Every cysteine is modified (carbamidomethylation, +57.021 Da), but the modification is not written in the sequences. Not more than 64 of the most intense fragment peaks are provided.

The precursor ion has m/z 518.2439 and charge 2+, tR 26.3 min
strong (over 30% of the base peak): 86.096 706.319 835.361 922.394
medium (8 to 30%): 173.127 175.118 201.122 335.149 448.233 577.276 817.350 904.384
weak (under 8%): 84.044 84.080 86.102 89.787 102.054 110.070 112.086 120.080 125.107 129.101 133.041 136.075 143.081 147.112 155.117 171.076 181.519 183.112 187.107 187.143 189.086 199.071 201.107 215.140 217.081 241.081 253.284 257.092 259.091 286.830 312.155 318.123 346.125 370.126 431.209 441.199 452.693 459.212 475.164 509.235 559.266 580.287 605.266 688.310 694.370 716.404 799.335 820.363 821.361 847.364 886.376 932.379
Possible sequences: {"LSEEELCR": "secure, 99%"}
Modified residues: only the fixed ones
Formula: C41H70N12O17S
Calculated mass: 1034.4703 Da
Precursor error: +2.9 ppm
Explained intensity: 86%
Bond coverage: 7 of 7
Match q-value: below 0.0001
Source protein: D-3-phosphoglycerate dehydrogenase (TGME49_239820, A0A125YMY9)
Protein positions: 44-51
Species: Toxoplasma gondii
Stretches of unproven order: none
Matched peaks:
- 175.118: y1
- 335.149: y2
- 448.233: y3
- 577.276: y4
- 706.319: y5
- 835.361: y6
- 922.394: y7
- 201.122: b2
- 459.212: b4
- 318.123: y2-NH3
- 431.209: y3-NH3
- 559.266: y4-H2O
- 688.310: y5-H2O
- 817.350: y6-H2O
- 904.384: y7-H2O
- 452.693: y7-H2O(2+)
- 183.112: b2-H2O
- 312.155: b3-H2O
- 441.199: b4-H2O
- 173.127: a2
- 509.235: parent-H2O(2+)
- 189.086: int. SE-CO
- 199.071: int. SE-H2O
- 217.081: int. SE
- 241.081: int. EE-H2O
- 259.091: int. EE
- 346.125: int. SEE
- 475.164: int. SEEE
- 84.044: immonium E-H2O
- 86.096: immonium L/I
- 102.054: immonium E
- 112.086: immonium R-NH3

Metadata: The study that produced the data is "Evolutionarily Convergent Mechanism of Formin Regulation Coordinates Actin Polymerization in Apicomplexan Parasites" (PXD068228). The sample derives from Toxoplasma gondii ME49. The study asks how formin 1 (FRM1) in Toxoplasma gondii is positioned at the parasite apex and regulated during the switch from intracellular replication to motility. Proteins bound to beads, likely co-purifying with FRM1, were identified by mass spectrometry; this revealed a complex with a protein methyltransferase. Sample conditions: strain: ME49; extract: in-gel tryptic digest. Digest: trypsin. The measurements were made on Orbitrap Eclipse.